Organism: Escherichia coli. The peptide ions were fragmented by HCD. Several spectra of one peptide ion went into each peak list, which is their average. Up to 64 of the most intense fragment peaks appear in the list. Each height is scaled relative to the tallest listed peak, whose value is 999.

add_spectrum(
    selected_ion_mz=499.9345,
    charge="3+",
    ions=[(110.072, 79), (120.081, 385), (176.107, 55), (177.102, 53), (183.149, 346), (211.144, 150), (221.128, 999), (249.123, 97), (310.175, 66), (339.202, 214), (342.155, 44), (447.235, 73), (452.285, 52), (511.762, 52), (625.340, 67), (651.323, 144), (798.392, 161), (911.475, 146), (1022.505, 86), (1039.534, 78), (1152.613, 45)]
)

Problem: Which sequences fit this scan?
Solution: TFPLQLFGFHYK 0.99

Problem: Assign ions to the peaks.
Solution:
| m/z | ion |
|---|---|
| 110.07 | Imm-H |
| 120.08 | Imm-F |
| 183.15 | int(PL-CO) |
| 211.14 | int(PL) |
| 221.13 | a2 |
| 249.12 | b2 |
| 310.18 | y2 |
| 339.20 | int(PLQ) |
| 342.16 | int(GFH) |
| 447.24 | y3 |
| 452.29 | int(PLQL) |
| 511.76 | y8-NH3²⁺ |
| 625.34 | y10²⁺ |
| 651.32 | y5 |
| 798.39 | y6 |
| 911.48 | y7 |
| 1022.51 | y8-NH3 |
| 1039.53 | y8 |
| 1152.61 | y9 |

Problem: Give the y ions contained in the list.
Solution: y2, y3, y5, y6, y7, y8, y9 and y10.